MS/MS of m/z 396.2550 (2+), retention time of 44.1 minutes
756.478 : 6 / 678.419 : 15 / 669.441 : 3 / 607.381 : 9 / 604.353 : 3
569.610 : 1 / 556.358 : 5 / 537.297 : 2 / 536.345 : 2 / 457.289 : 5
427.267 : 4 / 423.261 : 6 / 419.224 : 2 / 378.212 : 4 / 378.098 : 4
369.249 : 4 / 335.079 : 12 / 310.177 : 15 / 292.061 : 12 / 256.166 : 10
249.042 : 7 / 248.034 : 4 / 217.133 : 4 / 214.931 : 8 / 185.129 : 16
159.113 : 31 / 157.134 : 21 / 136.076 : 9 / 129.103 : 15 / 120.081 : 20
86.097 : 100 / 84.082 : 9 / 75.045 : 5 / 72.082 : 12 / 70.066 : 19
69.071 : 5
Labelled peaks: immonium K-NH3 (84.082); immonium L/I (86.097); y1-H2O (129.103); immonium Y (136.076); a2 (157.134); b2 (185.129); b3 (256.166); y2 (310.177); b4 (369.249); y3 (423.261); y4 (536.345); y5 (607.381); y6 (678.419)
Best hit: IAALLYK
ID confidence: almost certain, 99%
Formula: C39H66N8O9; Mass error: +0.2 ppm; Share of listed intensity explained: 56%; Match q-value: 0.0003; Source protein: Clathrin heavy chain (PF3D7_1219100, Q8I5L6); Protein positions: 1831-1837; Species: Plasmodium falciparum; Residues whose order the peaks leave open: Y6-K7

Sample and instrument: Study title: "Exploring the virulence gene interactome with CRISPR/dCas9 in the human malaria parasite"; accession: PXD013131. Origin (species): Plasmodium falciparum 3D7. Sample conditions: strain: 3D7. Proteins were subjected to digestion with trypsin. Spectra from Q Exactive HF-X, fragmentation method HCD.